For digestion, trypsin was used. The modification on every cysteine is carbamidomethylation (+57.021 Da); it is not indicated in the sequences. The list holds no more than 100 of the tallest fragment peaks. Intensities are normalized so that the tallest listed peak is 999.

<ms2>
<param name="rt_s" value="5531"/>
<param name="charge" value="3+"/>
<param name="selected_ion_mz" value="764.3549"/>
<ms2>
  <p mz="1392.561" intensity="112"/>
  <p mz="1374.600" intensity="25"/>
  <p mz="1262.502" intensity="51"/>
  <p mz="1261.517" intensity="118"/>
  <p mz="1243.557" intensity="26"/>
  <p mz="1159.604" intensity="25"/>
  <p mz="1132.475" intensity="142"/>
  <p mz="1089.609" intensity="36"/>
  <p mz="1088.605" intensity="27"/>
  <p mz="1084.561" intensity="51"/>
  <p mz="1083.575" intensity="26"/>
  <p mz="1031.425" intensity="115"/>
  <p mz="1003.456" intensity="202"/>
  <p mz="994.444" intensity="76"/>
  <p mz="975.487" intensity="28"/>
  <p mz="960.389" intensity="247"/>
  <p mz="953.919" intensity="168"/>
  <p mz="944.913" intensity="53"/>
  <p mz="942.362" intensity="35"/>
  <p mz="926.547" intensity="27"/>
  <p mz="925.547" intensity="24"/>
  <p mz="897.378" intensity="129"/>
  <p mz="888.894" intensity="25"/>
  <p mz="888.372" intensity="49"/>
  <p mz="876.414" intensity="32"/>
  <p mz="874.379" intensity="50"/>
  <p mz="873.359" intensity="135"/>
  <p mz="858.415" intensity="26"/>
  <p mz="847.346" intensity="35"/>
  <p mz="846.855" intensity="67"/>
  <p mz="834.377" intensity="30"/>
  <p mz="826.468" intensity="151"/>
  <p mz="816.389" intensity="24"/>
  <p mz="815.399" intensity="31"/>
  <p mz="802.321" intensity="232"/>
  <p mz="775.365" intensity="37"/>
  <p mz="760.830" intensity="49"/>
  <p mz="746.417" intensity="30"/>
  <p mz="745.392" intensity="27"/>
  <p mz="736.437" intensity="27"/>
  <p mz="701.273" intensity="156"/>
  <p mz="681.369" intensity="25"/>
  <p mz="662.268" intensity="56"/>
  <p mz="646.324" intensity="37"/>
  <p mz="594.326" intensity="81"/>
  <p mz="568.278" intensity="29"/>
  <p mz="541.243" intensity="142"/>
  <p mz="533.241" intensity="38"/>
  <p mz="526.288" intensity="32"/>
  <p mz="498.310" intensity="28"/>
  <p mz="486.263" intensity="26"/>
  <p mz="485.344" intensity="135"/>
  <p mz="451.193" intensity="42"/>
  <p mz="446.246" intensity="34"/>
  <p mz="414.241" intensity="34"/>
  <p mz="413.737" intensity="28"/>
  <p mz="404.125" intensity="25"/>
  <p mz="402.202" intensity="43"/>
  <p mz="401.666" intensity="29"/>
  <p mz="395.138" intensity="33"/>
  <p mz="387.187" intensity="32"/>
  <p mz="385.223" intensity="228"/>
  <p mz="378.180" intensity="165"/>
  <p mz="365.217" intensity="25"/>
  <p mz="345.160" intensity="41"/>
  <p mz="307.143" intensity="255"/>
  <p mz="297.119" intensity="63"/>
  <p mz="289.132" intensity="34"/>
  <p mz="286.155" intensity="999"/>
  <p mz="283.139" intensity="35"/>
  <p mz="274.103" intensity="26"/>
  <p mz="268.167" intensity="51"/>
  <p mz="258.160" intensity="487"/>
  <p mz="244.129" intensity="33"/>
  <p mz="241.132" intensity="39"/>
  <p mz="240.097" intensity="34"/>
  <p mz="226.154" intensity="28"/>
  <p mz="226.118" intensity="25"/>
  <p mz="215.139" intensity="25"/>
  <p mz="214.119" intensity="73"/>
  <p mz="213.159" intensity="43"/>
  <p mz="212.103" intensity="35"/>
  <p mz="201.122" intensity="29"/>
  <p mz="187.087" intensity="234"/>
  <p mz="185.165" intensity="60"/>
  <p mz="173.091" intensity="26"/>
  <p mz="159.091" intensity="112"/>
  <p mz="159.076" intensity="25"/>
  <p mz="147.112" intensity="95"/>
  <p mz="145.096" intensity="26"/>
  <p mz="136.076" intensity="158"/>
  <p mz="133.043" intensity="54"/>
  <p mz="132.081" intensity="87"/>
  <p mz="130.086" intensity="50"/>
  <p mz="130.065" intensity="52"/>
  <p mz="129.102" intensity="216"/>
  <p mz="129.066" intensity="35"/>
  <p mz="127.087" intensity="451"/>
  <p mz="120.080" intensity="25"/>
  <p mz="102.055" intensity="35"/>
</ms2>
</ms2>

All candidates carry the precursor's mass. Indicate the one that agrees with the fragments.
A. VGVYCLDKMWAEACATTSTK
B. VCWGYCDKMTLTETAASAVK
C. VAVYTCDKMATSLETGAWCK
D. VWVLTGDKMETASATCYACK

Candidate D. Count of matched b and y ions: 1 for A, 2 for B, 2 for C and 21 for D.

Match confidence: firm, 99%
Peak labels:
mz,ion
286.155,b2+
258.160,a2+
307.143,y2+
960.389,y8+
802.321,y6+
385.223,b3+
129.102,y1-H2O+
1003.456,y18++
953.919,y17++
378.180,y3+
136.076,Imm-Y
701.273,y5+
1132.475,y10+
541.243,y4+
873.359,y7+
897.378,y16++
1261.517,y11+
1031.425,y9+
1392.561,y12+
159.091,Imm-W
147.112,y1+
994.444,y18-H2O++
846.855,y15++
185.165,internal-VL-CO
133.043,Imm-C(cam)
944.913,y17-H2O++
130.086,y1-NH3+
888.372,y16-H2O++
760.830,y13++
213.159,internal-VL
102.055,Imm-E
289.132,y2-H2O+
244.129,internal-DK
395.138,internal-CYA
387.187,internal-LTGD
401.666,y6++
498.310,b4+
173.091,internal-TA
274.103,internal-TGD
145.096,internal-TA-CO
215.139,internal-LT
159.076,internal-TG